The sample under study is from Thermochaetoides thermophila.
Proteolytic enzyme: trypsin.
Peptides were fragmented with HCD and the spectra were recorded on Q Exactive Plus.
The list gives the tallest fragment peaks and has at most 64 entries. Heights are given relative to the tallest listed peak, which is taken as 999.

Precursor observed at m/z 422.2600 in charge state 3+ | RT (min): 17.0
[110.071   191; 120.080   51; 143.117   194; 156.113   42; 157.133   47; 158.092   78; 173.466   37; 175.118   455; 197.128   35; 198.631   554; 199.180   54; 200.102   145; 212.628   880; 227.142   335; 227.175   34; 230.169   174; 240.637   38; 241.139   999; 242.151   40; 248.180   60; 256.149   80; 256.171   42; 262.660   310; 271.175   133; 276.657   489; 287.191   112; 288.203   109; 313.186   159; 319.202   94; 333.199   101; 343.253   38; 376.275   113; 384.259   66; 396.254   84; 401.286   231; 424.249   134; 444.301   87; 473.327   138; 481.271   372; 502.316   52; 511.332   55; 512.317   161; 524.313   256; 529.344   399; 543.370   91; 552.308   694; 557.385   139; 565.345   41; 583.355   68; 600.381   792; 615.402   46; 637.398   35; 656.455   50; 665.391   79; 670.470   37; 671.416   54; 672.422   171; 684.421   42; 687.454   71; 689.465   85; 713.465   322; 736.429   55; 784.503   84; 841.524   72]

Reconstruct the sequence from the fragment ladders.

A precursor at m/z 422.2600 with charge 3+ means a neutral mass of 1263.758 Da.

y series, C-terminal end first, starting from the mass of water plus a proton (19.018):
y1 175.118: +156.100 = R
y2 288.203: +113.085 = L/I
y3 401.286: +113.083 = L/I
y4 529.344: +128.058 = Q
y5 600.381: +71.037 = A
y6 713.465: +113.084 = L/I
y7 784.503: +71.038 = A
y8 841.524: +57.021 = G
Interval from the last y ion to the full peptide (MH+): 423.24 = a gap that could be G + H, after taking off the terminal +229.16

b series, read from the N-terminus, beginning at a proton (1.007):
b1 287.191: +286.184 = G with the terminal +229.16
b2 424.249: +137.058 = H
b3 481.271: +57.022 = G
b4 552.308: +71.037 = A
b5 665.391: +113.083 = L/I
b6 736.429: +71.038 = A

The matched peptide is (tmt)-GHGALAQLIR, calculated mass 1263.761 Da. The ladders do not distinguish L from I.

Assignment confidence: 99%
Assigned peaks: 110.071: immonium H; 158.092: y(1)-NH3; 175.118: y(1); 199.180: int(LI-CO); 200.102: int(AQ); 212.628: b(2) 2+; 227.175: int(LI); 230.169: whole tag; 241.139: b(3) 2+; 242.151: int(QL); 271.175: y(2)-NH3; 276.657: b(4) 2+; 287.191: b(1); 288.203: y(2); 313.186: int(LAQ); 333.199: b(5) 2+; 384.259: y(3)-NH3; 396.254: a(2); 401.286: y(3); 424.249: b(2); 481.271: b(3); 511.332: y(4)-H2O; 512.317: y(4)-NH3; 524.313: a(4); 529.344: y(4); 552.308: b(4); 583.355: y(5)-NH3; 600.381: y(5); 637.398: a(5); 665.391: b(5); 713.465: y(6); 736.429: b(6); 784.503: y(7); 841.524: y(8)